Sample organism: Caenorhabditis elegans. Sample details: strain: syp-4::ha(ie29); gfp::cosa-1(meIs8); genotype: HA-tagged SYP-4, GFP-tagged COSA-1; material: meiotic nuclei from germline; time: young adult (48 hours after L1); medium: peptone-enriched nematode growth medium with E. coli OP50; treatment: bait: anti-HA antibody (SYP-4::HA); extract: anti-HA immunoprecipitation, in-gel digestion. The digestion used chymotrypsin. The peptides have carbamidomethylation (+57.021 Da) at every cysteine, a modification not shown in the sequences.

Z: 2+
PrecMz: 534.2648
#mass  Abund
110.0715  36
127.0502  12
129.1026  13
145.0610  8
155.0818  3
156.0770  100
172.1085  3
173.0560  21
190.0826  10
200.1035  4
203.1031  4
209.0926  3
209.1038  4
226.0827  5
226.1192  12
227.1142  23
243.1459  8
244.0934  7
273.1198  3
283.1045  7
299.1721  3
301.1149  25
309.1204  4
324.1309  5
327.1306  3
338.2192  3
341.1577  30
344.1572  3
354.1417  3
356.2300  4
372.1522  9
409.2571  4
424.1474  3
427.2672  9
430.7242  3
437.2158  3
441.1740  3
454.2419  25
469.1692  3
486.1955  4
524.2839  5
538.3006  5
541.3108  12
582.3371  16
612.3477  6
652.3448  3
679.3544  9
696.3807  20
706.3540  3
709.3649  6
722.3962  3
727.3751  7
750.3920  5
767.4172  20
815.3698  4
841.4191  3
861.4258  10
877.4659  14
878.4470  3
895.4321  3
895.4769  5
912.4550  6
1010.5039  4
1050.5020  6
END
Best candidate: GDQANKINAH
Estimated confidence: very strong, 99%
Mods: none
Elemental formula: C43H70N16O16
Mass error: -0.5 ppm
Bonds covered: 9 of 9
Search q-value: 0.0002
Source protein: Histone H1.4 (hil-4, O17536)
Position in protein: 88-97
Organism: Caenorhabditis elegans
Observed mass: 1066.515 Da
Residues whose order the peaks leave open: none
Annotated peaks: 110.0715 immonium H, 145.0610 a2, 156.0770 y1, 172.1085 internal QA-CO, 173.0560 b2, 200.1035 internal QA, 209.1038 y2-H2O, 227.1142 y2, 243.1459 internal NK, 244.0934 internal DQ, 273.1198 a3, 283.1045 b3-H2O, 299.1721 internal INA, 301.1149 b3, 324.1309 y3-NH3, 341.1577 y3, 344.1572 a4, 354.1417 b4-H2O, 356.2300 internal NKI, 372.1522 b4, 427.2672 internal ANKI, 437.2158 y4-NH3, 454.2419 y4, 469.1692 b5-NH3, 486.1955 b5, 582.3371 y5, 679.3544 y6-NH3, 696.3807 y6, 709.3649 b7-H2O, 727.3751 b7, 750.3920 y7-NH3, 767.4172 y7, 841.4191 b8, 878.4470 y8-NH3, 895.4321 b9-NH3, 895.4769 y8, 912.4550 b9, 1010.5039 y9